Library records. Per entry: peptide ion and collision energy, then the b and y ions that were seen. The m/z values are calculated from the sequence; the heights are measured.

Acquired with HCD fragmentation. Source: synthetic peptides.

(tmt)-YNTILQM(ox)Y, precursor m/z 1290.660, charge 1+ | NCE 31
329.117 60 y2
393.234 220 b1
457.175 10 y3
507.276 310 b2
608.324 839 b3
721.408 999 b4
834.492 639 b5
962.551 340 b6
1109.586 20 b7

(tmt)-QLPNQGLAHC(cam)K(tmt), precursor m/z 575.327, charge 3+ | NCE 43
337.186 260 y3^2
358.229 629 b1
372.705 40 y4^2
376.276 310 y1
457.758 20 y6^2
471.313 999 b2
536.306 839 y2
568.366 20 b3
578.808 10 y8^2
627.335 20 y9^2
673.365 270 y3
682.409 200 b4
744.402 130 y4
810.467 70 b5
857.486 20 y5
867.489 210 b6
914.508 50 y6
980.573 50 b7
1051.610 30 b8

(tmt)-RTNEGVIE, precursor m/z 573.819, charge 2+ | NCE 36
148.060 240 y1
261.145 350 y2
365.706 200 b4^2
386.271 50 b1
394.217 779 b5^2
443.751 999 b6^2
500.293 440 b7^2
601.362 40 b3
730.405 80 b4
787.426 509 b5
886.494 929 b6
999.578 80 b7

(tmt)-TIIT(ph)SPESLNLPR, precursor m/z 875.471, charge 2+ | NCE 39
175.119 180 y1
272.172 350 y2
331.218 999 b1
385.256 100 y3
444.302 769 b2
499.299 100 y4
557.386 280 b3
612.383 70 y5
699.415 320 y6
925.510 330 y8
1012.542 260 y9

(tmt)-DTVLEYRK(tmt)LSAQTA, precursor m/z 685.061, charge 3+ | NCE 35
191.103 90 y2
345.197 150 b1
446.245 90 b2
545.313 210 b3
553.806 30 b7^2
633.872 999 y9^2
658.397 210 b4
754.935 40 y11^2
787.440 430 b5
804.470 40 y12^2
832.493 30 b10^2
854.993 250 y13^2
868.011 70 b11^2
932.041 90 b12^2
947.572 70 y7

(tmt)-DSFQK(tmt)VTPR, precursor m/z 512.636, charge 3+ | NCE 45
175.119 999 y1
272.172 390 y2
345.197 480 b1
373.219 140 y3
432.229 400 b2
472.288 140 y4
479.306 50 y6^2
532.811 569 b5^2
552.840 60 y7^2
579.298 370 b3
582.345 110 b6^2
596.356 310 y8^2
632.869 50 b7^2
681.395 100 b8^2
707.356 380 b4

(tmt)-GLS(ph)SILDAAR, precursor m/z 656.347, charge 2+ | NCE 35
175.119 410 y1
246.156 40 y2
287.192 120 b1
317.193 999 y3
400.276 120 b2
432.220 70 y4
545.304 90 y5
567.274 20 b3
658.388 60 y6
745.420 200 y7
767.390 60 b5
880.474 40 b6
912.419 10 y8
995.501 100 b7
1066.538 10 b8
1137.575 20 b9

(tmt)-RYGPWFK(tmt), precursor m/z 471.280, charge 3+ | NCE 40
193.639 170 b1^2
303.682 100 b3^2
352.208 130 b4^2
376.276 919 y1
386.271 130 b1
403.742 30 y4^2
432.252 40 y5^2
445.248 130 b5^2
518.782 40 b6^2
523.344 999 y2
549.335 30 b2
606.356 40 b3
703.409 50 b4
709.423 290 y3
806.476 60 y4
863.498 80 y5
889.488 70 b5
1026.561 70 y6
1036.557 50 b6

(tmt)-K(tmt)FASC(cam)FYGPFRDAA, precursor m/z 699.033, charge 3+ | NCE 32
161.092 60 y2
294.218 250 b1^2
338.674 80 y6^2
367.185 20 y7^2
367.752 380 b2^2
403.270 579 b3^2
432.220 50 y4
446.786 270 b4^2
526.802 969 b5^2
579.289 30 y5
587.428 100 b1
600.336 929 b6^2
676.341 290 y6
681.868 789 b7^2
710.378 999 b8^2
733.363 789 y7
734.497 40 b2
805.534 40 b3
832.439 100 b10^2
892.566 50 b4
896.426 470 y8
1043.495 240 y9
1203.525 130 y10
1290.557 160 y11
1361.594 50 y12
1508.663 40 y13

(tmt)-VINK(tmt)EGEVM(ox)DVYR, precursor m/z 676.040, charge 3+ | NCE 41
175.119 749 y1
329.239 569 b1
338.182 120 y2
437.251 999 y3
442.323 240 b2
457.315 120 b4^2
521.837 260 b5^2
550.347 200 b6^2
552.278 130 y4
556.366 150 b3
614.869 689 b7^2
664.403 210 b8^2
795.434 50 b10^2
1228.730 20 b7

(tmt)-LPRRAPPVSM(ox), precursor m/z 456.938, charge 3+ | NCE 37
166.053 888 y1
253.085 777 y2
298.708 166 b3^2
343.254 610 b1
376.758 500 b4^2
412.277 277 b5^2
449.206 56 y4
460.803 56 b6^2
509.330 999 b7^2
546.259 222 y5
558.864 555 b8^2
596.408 111 b3
602.380 444 b9^2

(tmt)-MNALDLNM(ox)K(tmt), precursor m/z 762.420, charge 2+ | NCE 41
361.211 390 b1
376.276 280 y1
475.254 559 b2
523.311 10 y2
546.291 519 b3
637.354 20 y3
659.375 260 b4
750.438 10 y4
774.402 999 b5
887.486 150 b6
1001.529 130 b7